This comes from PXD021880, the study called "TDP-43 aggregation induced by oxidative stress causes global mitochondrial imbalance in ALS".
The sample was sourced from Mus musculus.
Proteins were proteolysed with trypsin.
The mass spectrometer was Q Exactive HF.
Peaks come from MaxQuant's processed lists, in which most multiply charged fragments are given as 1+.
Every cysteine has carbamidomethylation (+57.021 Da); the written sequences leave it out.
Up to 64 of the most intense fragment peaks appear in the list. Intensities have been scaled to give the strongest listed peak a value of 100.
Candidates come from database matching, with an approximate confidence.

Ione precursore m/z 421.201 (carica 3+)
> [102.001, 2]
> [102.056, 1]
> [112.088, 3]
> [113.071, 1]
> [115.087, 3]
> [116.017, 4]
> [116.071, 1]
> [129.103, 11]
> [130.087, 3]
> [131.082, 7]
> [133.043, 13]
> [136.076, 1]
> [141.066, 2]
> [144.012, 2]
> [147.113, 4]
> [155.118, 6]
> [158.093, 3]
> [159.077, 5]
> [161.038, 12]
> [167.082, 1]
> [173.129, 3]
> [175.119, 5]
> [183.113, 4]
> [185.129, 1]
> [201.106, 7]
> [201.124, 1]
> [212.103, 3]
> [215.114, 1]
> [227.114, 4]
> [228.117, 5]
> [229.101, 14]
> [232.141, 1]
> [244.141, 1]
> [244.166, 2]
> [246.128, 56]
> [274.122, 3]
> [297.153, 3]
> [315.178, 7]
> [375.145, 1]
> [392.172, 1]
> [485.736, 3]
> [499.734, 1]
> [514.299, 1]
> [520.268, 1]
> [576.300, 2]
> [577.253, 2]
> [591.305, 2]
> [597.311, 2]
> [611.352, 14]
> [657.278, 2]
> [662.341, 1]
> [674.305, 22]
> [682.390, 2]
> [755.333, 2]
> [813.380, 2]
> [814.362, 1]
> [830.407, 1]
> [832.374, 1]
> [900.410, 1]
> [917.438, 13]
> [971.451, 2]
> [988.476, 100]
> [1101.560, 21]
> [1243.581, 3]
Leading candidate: CIASRPGQCGR - confident
Elemental formula: C48H84N20O16S2
Share of listed intensity explained: 68%
Taxon: Mus musculus
Observed mass: 1260.581 Da
Stretches of unproven order: G7-Q8
Assignments: 112.09 -> imm. R-NH3; 131.08 -> int. AS-CO; 133.04 -> a1; 141.07 -> int. AS-H2O; 158.09 -> y1-NH3; 159.08 -> int. AS; 175.12 -> y1; 185.13 -> int. IA; 215.11 -> y2-NH3; 232.14 -> y2; 244.14 -> int. SR; 246.13 -> a2; 274.12 -> b2; 315.18 -> int. ASR; 375.15 -> y3-NH3; 392.17 -> y3; 485.74 -> y9-H2O++; 577.25 -> y5; 657.28 -> y6-NH3; 674.31 -> y6; 813.38 -> y7-NH3; 830.41 -> y7; 900.41 -> y8-NH3; 917.44 -> y8; 971.45 -> y9-NH3; 988.48 -> y9; 1101.56 -> y10